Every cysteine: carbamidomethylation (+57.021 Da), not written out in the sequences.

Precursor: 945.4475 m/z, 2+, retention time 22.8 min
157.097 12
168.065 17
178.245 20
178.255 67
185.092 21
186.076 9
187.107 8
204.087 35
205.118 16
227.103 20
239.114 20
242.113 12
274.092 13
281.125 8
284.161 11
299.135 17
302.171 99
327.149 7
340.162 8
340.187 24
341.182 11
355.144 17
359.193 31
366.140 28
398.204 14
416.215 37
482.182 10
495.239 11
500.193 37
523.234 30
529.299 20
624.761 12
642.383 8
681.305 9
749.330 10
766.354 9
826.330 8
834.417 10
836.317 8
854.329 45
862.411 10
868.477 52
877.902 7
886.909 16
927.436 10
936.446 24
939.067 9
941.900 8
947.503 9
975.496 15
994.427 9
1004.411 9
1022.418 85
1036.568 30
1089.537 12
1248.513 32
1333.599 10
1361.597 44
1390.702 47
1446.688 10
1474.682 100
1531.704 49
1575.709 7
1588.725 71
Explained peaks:
205.12 y2 +SV
302.17 y3 +P
359.19 y4 +G
416.22 y5 +G
529.30 y6 +L
642.38 y7 +L
868.48 y9 +PE
1036.57 y11 +PA
1390.70 y14 +PPC
239.11 b2 +TH
340.16 b3 +T
500.19 b4 +C
854.33 b7 +PPC
1022.42 b9 +PA
1248.51 b11 +PE
624.76 b11²⁺
1361.60 b12 +L
681.31 b12²⁺
1474.68 b13 +L
1531.70 b14 +G
766.35 b14²⁺
1588.73 b15 +G
886.91 b17²⁺ +PS
187.11 y2-H2O
284.16 y3-H2O
341.18 y4-H2O
398.20 y5-H2O
482.18 b4-H2O
836.32 b7-H2O
1004.41 b9-H2O
877.90 b17-H2O²⁺
826.33 a7
994.43 a9
1333.60 a12
1446.69 a13
936.45 prec-H2O²⁺
157.10 internal PS-CO
185.09 internal PS
227.10 internal PE
242.11 internal GPS
299.14 internal GGPS
340.19 internal PEL
355.14 internal CPP
523.23 internal PPCPA
Assignment: THTCPPCPAPELLGGPSV
Posterior probability: 0.99
PTMs: only the fixed ones; Precursor error: -0.4 ppm; Share of listed intensity explained: 79%; Bond coverage: 12 of 17; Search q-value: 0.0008; Observed mass: 1888.880 Da; Peptide ends: one end was not made by the enzyme

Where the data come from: Source species: Homo sapiens. The sample: material: blood plasma IgG; clinical group: healthy control. Proteins were cut into peptides with trypsin. MS instrument: Orbitrap Fusion Lumos | fragmentation: HCD.